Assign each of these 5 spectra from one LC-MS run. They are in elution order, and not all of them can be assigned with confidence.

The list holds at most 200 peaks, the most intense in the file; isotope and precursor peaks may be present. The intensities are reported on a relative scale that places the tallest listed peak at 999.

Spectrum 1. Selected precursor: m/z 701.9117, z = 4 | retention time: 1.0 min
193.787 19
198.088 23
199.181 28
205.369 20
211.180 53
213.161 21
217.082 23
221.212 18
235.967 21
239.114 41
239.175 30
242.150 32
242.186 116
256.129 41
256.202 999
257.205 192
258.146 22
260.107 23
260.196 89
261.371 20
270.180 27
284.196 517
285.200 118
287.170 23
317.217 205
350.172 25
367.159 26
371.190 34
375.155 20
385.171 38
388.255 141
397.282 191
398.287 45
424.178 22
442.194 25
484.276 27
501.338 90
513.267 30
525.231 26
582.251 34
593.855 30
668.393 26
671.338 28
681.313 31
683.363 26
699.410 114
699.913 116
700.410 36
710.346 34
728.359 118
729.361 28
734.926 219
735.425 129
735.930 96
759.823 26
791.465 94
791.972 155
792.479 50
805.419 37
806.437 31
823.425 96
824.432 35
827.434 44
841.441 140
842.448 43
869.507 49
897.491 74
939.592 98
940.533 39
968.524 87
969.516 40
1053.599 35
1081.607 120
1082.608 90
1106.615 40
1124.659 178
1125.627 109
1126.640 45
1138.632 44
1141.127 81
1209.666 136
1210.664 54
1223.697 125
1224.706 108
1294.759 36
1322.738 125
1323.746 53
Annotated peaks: 213.161 (int(VI)), 217.082 (int(SE)), 242.150 (int(IAG)), 242.186 (y2-H2O), 256.129 (int(PAS)), 256.202 (a2), 257.205 (a2 M+1), 258.146 (int(TGV)), 260.196 (y2), 270.180 (int(GVI)), 284.196 (b2), 285.200 (b2 M+1), 317.217 (y3), 371.190 (int(ELAG)), 385.171 (int(PASE)), 388.255 (y4), 397.282 (b3), 398.287 (b3 M+1), 442.194 (int(PASEG)), 501.338 (y5), 699.410 (y14(2+)), 699.913 (y14(2+) M+1), 700.410 (y14(2+) M+2), 734.926 (y15(2+)), 735.425 (y15(2+) M+1), 735.930 (y15(2+) M+2), 791.465 (y16(2+)), 791.972 (y16(2+) M+1), 792.479 (y16(2+) M+2), 869.507 (y18(2+)), 939.592 (y9), 1106.615 (b11-H2O), 1223.697 (b12), 1224.706 (b12 M+1)
Candidate: (+57.02)-ILLKPASEGTGVIAGGSTRPIVELAGIK (40%) or something unlisted (60%)
Observed mass: 2803.618 Da

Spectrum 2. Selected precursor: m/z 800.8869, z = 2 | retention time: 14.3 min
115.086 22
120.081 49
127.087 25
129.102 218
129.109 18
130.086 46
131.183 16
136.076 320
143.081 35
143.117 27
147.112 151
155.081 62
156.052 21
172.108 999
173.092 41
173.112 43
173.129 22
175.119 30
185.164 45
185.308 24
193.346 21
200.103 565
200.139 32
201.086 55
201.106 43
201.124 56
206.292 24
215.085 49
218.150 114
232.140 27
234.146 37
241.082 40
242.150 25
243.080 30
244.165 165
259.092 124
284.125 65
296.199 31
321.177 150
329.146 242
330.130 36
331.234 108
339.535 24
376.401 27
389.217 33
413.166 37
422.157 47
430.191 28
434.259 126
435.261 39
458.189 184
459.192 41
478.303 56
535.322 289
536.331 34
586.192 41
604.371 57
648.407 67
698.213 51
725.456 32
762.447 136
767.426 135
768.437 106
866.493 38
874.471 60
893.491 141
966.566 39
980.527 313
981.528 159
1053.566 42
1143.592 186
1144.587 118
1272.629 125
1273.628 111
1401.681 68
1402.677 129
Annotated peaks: 120.081 (immonium F), 129.102 (y1-H2O), 130.086 (y1-NH3), 136.076 (immonium Y), 147.112 (y1), 172.108 (a2), 173.092 (int(AE-CO)), 173.112 (a2 M+1), 200.103 (b2), 200.139 (y2-H2O), 201.086 (int(AE)), 201.106 (b2 M+1), 201.124 (y2-NH3), 218.150 (y2), 241.082 (int(EE-H2O)), 259.092 (int(EE)), 329.146 (b3), 330.130 (int(AEE)), 331.234 (y3), 389.217 (int(GFLA)), 422.157 (int(EEY)), 430.191 (a4), 458.189 (b4), 459.192 (b4 M+1), 478.303 (y4), 535.322 (y5), 648.407 (y6), 762.447 (y7), 893.491 (y8), 980.527 (y9), 981.528 (y9 M+1), 1143.592 (y10), 1144.587 (y10 M+1), 1272.629 (y11), 1273.628 (y11 M+1), 1401.681 (y12)
Candidate: (+57.02)-AAEEYSMNLGFLAK (70%) or something unlisted (30%)
Observed mass: 1599.759 Da

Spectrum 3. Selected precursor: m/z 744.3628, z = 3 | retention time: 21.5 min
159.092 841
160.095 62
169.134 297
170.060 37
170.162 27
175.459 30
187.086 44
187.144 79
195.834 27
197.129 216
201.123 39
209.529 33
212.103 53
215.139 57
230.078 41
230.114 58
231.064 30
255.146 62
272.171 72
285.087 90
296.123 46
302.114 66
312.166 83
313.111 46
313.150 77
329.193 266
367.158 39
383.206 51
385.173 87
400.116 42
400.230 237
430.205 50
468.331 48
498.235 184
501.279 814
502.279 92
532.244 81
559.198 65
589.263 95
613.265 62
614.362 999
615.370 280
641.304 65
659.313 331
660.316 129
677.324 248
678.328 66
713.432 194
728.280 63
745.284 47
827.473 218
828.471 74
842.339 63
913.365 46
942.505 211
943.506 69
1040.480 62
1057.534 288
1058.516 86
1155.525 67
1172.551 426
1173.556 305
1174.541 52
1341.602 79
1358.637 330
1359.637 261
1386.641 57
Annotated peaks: 159.092 (immonium W), 160.095 (immonium W M+1), 169.134 (int(PV-CO)), 187.144 (int(IT-CO)), 197.129 (int(PV)), 212.103 (b2-H2O), 215.139 (int(IT)), 230.078 (int(N(+0.98)N)), 230.114 (b2), 231.064 (int(DD)), 255.146 (y2-NH3), 272.171 (y2), 302.114 (int(WD)), 312.166 (y3-NH3), 313.150 (b3-H2O), 329.193 (y3), 383.206 (y4-NH3), 385.173 (b4-NH3), 400.230 (y4), 498.235 (int(PVWD)), 501.279 (y5), 502.279 (y5 M+1), 532.244 (b5-NH3), 589.263 (b6-NH3), 613.265 (int(PVWDD)), 614.362 (y6), 615.370 (y6 M+1), 659.313 (b7-H2O), 660.316 (b7-H2O M+1), 677.324 (b7), 678.328 (b7 M+1), 713.432 (y7), 827.473 (y8), 828.471 (y8 M+1), 942.505 (y9), 943.506 (y9 M+1), 1057.534 (y10), 1155.525 (y11-NH3), 1172.551 (y11), 1173.556 (y11 M+1), 1174.541 (b11), 1341.602 (y12-NH3), 1358.637 (y12), 1359.637 (y12 M+1)
Candidate: QTTAFGAPVWDDN(+0.98)NVITAGPR (98%)
Chemical formula: C98H147N27O33; Theoretical neutral mass: 2230.0655 Da; Error: +0.5 ppm; Share of listed intensity explained: 88%; Species: Helicobacter pylori; Observed mass: 2230.067 Da; Order not shown by the fragments: Q1-T2, T3-A7, P8-V9, P20-R21

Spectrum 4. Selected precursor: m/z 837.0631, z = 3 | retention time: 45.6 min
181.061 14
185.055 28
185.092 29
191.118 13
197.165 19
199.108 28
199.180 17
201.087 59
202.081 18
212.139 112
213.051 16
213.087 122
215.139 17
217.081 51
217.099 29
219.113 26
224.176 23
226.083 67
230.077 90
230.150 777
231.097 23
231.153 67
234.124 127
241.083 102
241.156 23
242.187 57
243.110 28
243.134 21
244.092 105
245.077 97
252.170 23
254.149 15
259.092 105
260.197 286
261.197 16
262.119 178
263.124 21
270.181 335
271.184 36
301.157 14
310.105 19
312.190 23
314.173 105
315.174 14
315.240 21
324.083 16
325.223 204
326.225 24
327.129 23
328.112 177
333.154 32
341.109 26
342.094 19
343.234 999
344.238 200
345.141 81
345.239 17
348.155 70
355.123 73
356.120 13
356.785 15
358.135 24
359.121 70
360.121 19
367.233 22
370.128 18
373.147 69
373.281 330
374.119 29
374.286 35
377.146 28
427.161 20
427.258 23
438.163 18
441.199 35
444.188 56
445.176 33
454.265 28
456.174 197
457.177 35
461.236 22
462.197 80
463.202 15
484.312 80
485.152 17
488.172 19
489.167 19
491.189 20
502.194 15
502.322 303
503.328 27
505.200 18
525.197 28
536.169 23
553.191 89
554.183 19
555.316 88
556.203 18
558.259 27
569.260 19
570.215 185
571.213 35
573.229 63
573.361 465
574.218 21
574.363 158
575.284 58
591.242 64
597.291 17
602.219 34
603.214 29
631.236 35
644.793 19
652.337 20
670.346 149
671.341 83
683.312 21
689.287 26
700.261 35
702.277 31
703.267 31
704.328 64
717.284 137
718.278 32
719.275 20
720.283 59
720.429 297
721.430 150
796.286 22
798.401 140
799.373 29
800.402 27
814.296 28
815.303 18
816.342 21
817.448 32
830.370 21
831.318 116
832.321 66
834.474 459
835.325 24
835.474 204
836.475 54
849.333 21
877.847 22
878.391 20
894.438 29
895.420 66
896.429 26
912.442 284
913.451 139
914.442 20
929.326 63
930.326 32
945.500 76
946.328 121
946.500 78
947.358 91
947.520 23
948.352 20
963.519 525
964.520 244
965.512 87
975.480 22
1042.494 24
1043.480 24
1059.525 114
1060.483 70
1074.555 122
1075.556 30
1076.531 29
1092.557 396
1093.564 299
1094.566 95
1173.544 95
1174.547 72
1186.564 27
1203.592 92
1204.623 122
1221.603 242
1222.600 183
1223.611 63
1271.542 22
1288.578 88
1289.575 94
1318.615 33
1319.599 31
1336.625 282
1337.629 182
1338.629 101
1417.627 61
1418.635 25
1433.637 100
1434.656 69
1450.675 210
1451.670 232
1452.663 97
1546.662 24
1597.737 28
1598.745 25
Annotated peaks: 185.092 (int(PD-CO)), 191.118 (int(FA-CO)), 201.087 (int(AE)), 202.081 (int(ND-CO)), 212.139 (b2-H2O), 213.087 (int(PD)), 215.139 (int(EL-CO)), 217.081 (int(DE-CO)), 219.113 (int(FA)), 230.077 (int(ND)), 230.150 (b2), 231.097 (int(EE-CO)), 231.153 (b2 M+1), 234.124 (int(NF-CO)), 241.083 (int(EE-H2O)), 242.187 (y2-H2O), 243.110 (int(QN)), 243.134 (int(EL)), 244.092 (int(DQ)), 245.077 (int(DE)), 259.092 (int(EE)), 260.197 (y2), 261.197 (y2 M+1), 262.119 (int(NF)), 263.124 (int(NF) M+1), 314.173 (int(AEL)), 315.174 (int(AEL) M+1), 315.240 (a3), 325.223 (b3-H2O), 326.225 (b3-H2O M+1), 328.112 (int(PDD)), 333.154 (int(NFA)), 343.234 (b3), 344.238 (b3 M+1), 345.239 (b3 M+2), 348.155 (int(FAE)), 358.135 (int(DQN)), 359.121 (int(DDQ)), 360.121 (int(DDQ) M+1), 373.281 (y3), 374.119 (int(DEE)), 374.286 (y3 M+1), 377.146 (int(FND)), 427.258 (int(AELL)), 441.199 (int(IPDD)), 456.174 (int(PDDQ)), 457.177 (int(PDDQ) M+1), 461.236 (int(FAEL)), 462.197 (int(ENFA)), 463.202 (int(ENFA) M+1), 484.312 (y4-H2O), 491.189 (int(NFND)), 502.322 (y4), 503.328 (y4 M+1), 555.316 (b5), 570.215 (int(PDDQN)), 573.361 (y5), 574.363 (y5 M+1), 644.793 (b11(2+)), 652.337 (b6-H2O), 670.346 (b6), 717.284 (int(PDDQNF)), 720.429 (y6), 721.430 (y6 M+1), 798.401 (b7), 799.373 (y13(2+)), 817.448 (y7-NH3), 834.474 (y7), 835.474 (y7 M+1), 836.475 (y7 M+2), 894.438 (b8-H2O), 895.420 (b8-NH3), 896.429 (b8-NH3 M+1), 912.442 (b8), 913.451 (b8 M+1), 945.500 (y8-H2O), 946.500 (y8-NH3), 963.519 (y8), 964.520 (y8 M+1), 1042.494 (b9-NH3), 1074.555 (y9-H2O), 1075.556 (y9-H2O M+1), 1092.557 (y9), 1093.564 (y9 M+1), 1094.566 (y9 M+2), 1173.544 (b10), 1174.547 (b10 M+1), 1203.592 (y10-H2O), 1221.603 (y10), 1222.600 (y10 M+1), 1223.611 (y10 M+2), 1271.542 (b11-NH3), 1288.578 (b11), 1289.575 (b11 M+1), 1318.615 (y11-H2O), 1319.599 (y11-NH3), 1336.625 (y11), 1337.629 (y11 M+1), 1338.629 (y11 M+2), 1417.627 (b12), 1418.635 (b12 M+1), 1433.637 (y12-NH3), 1450.675 (y12), 1451.670 (y12 M+1), 1452.663 (y12 M+2), 1546.662 (b13), 1597.737 (y13), 1598.745 (y13 M+1)
Candidate: SK(+14.02)IPDDQNFNDEEENFAELLK (90%)
Chemical formula: C109H165N27O41; Theoretical neutral mass: 2508.1656 Da; Error: +0.7 ppm; Share of listed intensity explained: 78%; Observed mass: 2508.167 Da; Order not shown by the fragments: S1-K2, P4-D5, L20-K21

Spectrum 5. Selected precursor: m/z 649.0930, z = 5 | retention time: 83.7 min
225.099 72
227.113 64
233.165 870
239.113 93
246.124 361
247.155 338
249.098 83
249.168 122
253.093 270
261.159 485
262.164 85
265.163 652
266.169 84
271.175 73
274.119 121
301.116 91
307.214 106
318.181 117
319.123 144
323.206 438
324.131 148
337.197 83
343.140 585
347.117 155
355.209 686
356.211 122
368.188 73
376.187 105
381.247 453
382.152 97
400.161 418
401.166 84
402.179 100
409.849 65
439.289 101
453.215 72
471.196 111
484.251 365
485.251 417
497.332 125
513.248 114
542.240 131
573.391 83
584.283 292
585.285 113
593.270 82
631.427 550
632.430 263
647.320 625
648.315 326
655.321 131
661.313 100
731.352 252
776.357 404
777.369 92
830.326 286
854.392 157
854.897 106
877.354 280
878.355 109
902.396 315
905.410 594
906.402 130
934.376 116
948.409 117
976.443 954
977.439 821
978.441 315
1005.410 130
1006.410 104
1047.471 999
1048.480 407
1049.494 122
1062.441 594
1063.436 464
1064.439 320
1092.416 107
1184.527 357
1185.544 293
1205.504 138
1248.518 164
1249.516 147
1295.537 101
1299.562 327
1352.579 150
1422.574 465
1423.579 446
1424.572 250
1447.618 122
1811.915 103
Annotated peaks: 301.116 (int(DGAG)), 318.181 (int(GLF)), 324.131 (int(DHA)), 337.197 (y3-H2O), 343.140 (b3-H2O), 355.209 (y3), 356.211 (y3 M+1), 376.187 (int(LFD)), 400.161 (int(FDH)), 401.166 (int(AAEE)), 402.179 (int(YTH)), 471.196 (int(FDHA)), 484.251 (y4), 513.248 (int(LFDH)), 647.320 (y5), 776.357 (y6), 905.410 (y7), 976.443 (y8), 977.439 (y8 M+1), 978.441 (y8 M+2), 1047.471 (y9), 1048.480 (y9 M+1), 1184.527 (y10), 1299.562 (y11), 1422.574 (b13), 1423.579 (b13 M+1), 1424.572 (b13 M+2)
Candidate: SSWC(+57.02)YTHSLDGAGLFLFDHAAEEYEHAK (90%)
Chemical formula: C146H201N37O46S; Theoretical neutral mass: 3240.4247 Da; Error: +1.2 ppm; Share of listed intensity explained: 43%; Species: Helicobacter pylori; Observed mass: 3240.429 Da; Order not shown by the fragments: S1-G13, L14-F17, H26-K28

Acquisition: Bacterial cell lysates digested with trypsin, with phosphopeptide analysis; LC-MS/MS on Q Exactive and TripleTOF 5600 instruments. Recorded for this sample: organism: Helicobacter pylori. Proteolysis: trypsin.